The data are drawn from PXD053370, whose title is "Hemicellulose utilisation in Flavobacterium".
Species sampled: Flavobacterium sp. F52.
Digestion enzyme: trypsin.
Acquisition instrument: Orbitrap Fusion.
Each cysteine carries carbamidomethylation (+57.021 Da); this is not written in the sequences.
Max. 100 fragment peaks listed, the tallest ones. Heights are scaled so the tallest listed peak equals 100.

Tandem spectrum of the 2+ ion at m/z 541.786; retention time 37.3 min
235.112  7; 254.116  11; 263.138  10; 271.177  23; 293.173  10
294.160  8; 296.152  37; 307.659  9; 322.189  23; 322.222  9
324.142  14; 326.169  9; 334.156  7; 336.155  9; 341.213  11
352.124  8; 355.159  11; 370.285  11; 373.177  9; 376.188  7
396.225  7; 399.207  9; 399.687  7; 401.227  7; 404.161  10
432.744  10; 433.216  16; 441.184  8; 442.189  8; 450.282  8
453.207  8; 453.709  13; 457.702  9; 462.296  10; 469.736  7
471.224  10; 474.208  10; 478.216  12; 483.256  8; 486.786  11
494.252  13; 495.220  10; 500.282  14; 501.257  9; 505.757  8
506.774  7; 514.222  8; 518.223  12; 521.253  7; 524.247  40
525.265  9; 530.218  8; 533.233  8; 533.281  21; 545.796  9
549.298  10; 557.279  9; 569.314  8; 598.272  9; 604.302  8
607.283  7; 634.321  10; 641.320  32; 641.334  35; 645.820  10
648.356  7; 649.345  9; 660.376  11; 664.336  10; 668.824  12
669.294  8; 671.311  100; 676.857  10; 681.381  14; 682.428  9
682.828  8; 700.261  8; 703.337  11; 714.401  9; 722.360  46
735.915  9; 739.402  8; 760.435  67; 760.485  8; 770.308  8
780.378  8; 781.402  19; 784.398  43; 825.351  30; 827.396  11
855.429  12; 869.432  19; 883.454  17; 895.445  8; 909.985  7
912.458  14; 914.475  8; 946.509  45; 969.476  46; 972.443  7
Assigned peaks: 322.19 -> y2 | 524.25 -> y4 | 671.31 -> y5 | 336.16 -> y5++ | 784.40 -> y6 | 855.43 -> y7 | 912.46 -> y8 | 969.48 -> y9 | 895.45 -> y8-NH3 | 533.28 -> precursor-NH3++
Potential peptides:
#1 LGGAIFSDFR (0.99)
Elemental formula: C50H75N13O14
Calculated monoisotopic mass: 1081.5556 Da
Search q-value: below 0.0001
Stretches of unproven order: S7-D8, F9-R10